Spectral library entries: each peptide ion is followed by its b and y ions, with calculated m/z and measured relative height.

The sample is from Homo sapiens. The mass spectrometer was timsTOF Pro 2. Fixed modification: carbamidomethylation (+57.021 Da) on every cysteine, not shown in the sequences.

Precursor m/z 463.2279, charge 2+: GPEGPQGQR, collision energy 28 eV
771.374: 561 <y7+>
642.332: 895 <y6+>
585.310: 1000 <y5+>
566.257: 245 <b6+>
488.258: 283 <y4+>
360.199: 384 <y3+>
284.124: 359 <b3+>

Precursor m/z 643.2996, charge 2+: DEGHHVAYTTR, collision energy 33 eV
1170.565: 67 <y10+>
1111.480: 55 <b10+>
1041.522: 43 <y9+>
1010.433: 172 <b9+>
909.385: 241 <b8+>
847.442: 698 <y7+>
746.322: 121 <b7+>
710.383: 571 <y6+>
675.284: 362 <b6+>
611.315: 1000 <y5+>
576.216: 498 <b5+>
540.278: 217 <y4+>
439.157: 294 <b4+>
377.214: 150 <y3+>
302.098: 312 <b3+>
245.077: 130 <b2+>

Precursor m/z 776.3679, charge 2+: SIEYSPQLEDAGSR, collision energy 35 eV
1351.612: 400 <y12+>
1233.563: 415 <b11+>
1222.570: 277 <y11+>
1162.526: 323 <b10+>
1059.506: 754 <y10+>
1047.499: 161 <b9+>
972.474: 1000 <y9+>
918.457: 77 <b8+>
875.422: 415 <y8+>
805.373: 192 <b7+>
747.363: 539 <y7+>
677.314: 523 <b6+>
634.279: 477 <y6+>
580.261: 685 <b5+>
505.237: 238 <y5+>
493.229: 600 <b4+>
390.210: 477 <y4+>
330.166: 415 <b3+>
319.172: 723 <y3+>
262.151: 362 <y2+>

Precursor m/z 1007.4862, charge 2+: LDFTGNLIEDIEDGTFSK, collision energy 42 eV
1532.712: 226 <b14+>
1480.717: 624 <y13+>
1366.674: 613 <y12+>
1360.663: 538 <b12+>
1253.590: 505 <y11+>
1231.620: 290 <b11+>
1140.505: 667 <y10+>
1118.536: 495 <b10+>
1011.463: 677 <y9+>
1003.509: 591 <b9+>
896.436: 570 <y8+>
874.467: 430 <b8+>
783.352: 462 <y7+>
761.383: 624 <b7+>
654.309: 602 <y6+>
648.299: 613 <b6+>
539.282: 570 <y5+>
534.256: 828 <b5+>
482.261: 1000 <y4+>
477.234: 893 <b4+>
381.213: 581 <y3+>
376.187: 226 <b3+>
234.145: 495 <y2+>

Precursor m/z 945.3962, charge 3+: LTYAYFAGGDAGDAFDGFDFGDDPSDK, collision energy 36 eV
1520.669: 133 <b15+>
1461.580: 64 <y13+>
1373.601: 370 <b14+>
1314.512: 295 <y12+>
1302.564: 462 <b13+>
1199.485: 260 <y11+>
1193.475: 405 <y23++>
1187.537: 173 <b12+>
1142.464: 179 <y10+>
1130.515: 150 <b11+>
1111.943: 289 <y22++>
1059.478: 145 <b10+>
1038.409: 243 <y21++>
1002.890: 330 <y20++>
995.395: 399 <y9+>
974.379: 364 <y19++>
945.869: 376 <y18++>
944.451: 237 <b9+>
887.430: 64 <b8+>
880.368: 532 <y8+>
852.837: 225 <y16++>
830.408: 358 <b7+>
824.326: 249 <y15++>
766.812: 382 <y14++>
759.371: 589 <b6+>
733.300: 699 <y7+>
731.294: 1000 <y13++>
676.278: 231 <y6+>
657.760: 474 <y12++>
612.303: 312 <b5+>
600.246: 335 <y11++>
571.735: 358 <y10++>
561.251: 306 <y5+>
449.239: 416 <b4+>
446.225: 503 <y4+>

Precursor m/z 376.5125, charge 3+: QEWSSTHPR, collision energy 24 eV
870.422: 77 <y7+>
684.342: 1000 <y6+>
597.310: 388 <y5+>
510.278: 199 <y4+>
500.236: 184 <y8++>
444.188: 184 <b3+>
409.231: 410 <y3+>
342.675: 236 <y6++>
299.159: 229 <y5++>
272.172: 177 <y2+>

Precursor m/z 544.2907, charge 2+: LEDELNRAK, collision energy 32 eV
974.490: 840 <y8+>
941.469: 282 <b8+>
870.432: 196 <b7+>
845.448: 1000 <y7+>
730.421: 497 <y6+>
601.378: 534 <y5+>
600.288: 362 <b5+>
488.294: 883 <y4+>
487.203: 706 <b4+>
374.251: 294 <y3+>
358.161: 503 <b3+>
243.134: 552 <b2+>

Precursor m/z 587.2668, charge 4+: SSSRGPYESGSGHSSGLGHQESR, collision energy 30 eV
1152.492: 87 <b12+>
1095.470: 205 <b11+>
1057.502: 197 <y10+>
1008.438: 362 <b10+>
978.433: 283 <b20++>
970.470: 693 <y9+>
951.417: 323 <b9+>
914.404: 409 <b19++>
883.438: 354 <y8+>
864.385: 346 <b8+>
845.874: 551 <b18++>
826.417: 590 <y7+>
817.364: 771 <b17++>
806.359: 599 <y16++>
741.838: 567 <y15++>
735.342: 701 <b7+>
732.311: 283 <b15++>
713.333: 701 <y6+>
698.322: 984 <y14++>
669.811: 87 <y13++>
656.311: 402 <y5+>
645.279: 740 <b13++>
626.295: 1000 <y12++>
597.784: 551 <y11++>
572.279: 370 <b6+>
529.255: 512 <y10++>
519.252: 858 <y4+>
485.739: 496 <y9++>
476.212: 425 <b9++>
475.226: 590 <b5+>
442.223: 677 <y8++>
418.204: 449 <b4+>
391.194: 788 <y3+>
368.175: 536 <b7++>
328.659: 756 <y5++>

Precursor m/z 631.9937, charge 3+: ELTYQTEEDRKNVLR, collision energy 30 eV
882.966: 138 <y14++>
826.424: 437 <y13++>
785.510: 245 <y6+>
775.900: 321 <y12++>
736.351: 248 <b6+>
694.368: 503 <y11++>
630.339: 1000 <y10++>
629.409: 85 <y5+>
579.815: 311 <y9++>
515.294: 393 <y8++>
501.314: 141 <y4+>
450.772: 66 <y7++>

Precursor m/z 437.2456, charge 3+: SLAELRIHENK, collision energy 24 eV
1049.574: 12 <b9+>
1038.569: 4 <y8+>
920.531: 22 <b8+>
909.526: 24 <y7+>
796.442: 37 <y6+>
783.472: 11 <b7+>
670.388: 11 <b6+>
640.341: 24 <y5+>
611.849: 91 <y10++>
555.307: 1000 <y9++>
527.257: 74 <y4+>
525.291: 30 <b9++>
519.788: 65 <y8++>
455.267: 52 <y7++>
398.725: 47 <y6++>
390.198: 6 <y3+>
272.160: 24 <b3+>
261.156: 55 <y2+>

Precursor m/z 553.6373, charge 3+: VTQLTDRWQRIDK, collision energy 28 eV
845.463: 276 <y6+>
780.418: 1000 <y12++>
729.894: 195 <y11++>
665.865: 557 <y10++>
659.383: 195 <y5+>
609.323: 371 <y9++>
558.799: 524 <y8++>
375.224: 224 <y3+>

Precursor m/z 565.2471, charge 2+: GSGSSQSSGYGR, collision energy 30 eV
985.433: 398 <y10+>
955.375: 66 <b11+>
928.412: 223 <y9+>
841.380: 337 <y8+>
754.348: 554 <y7+>
626.289: 578 <y6+>
591.237: 90 <b7+>
539.257: 446 <y5+>
452.225: 1000 <y4+>
395.204: 367 <y3+>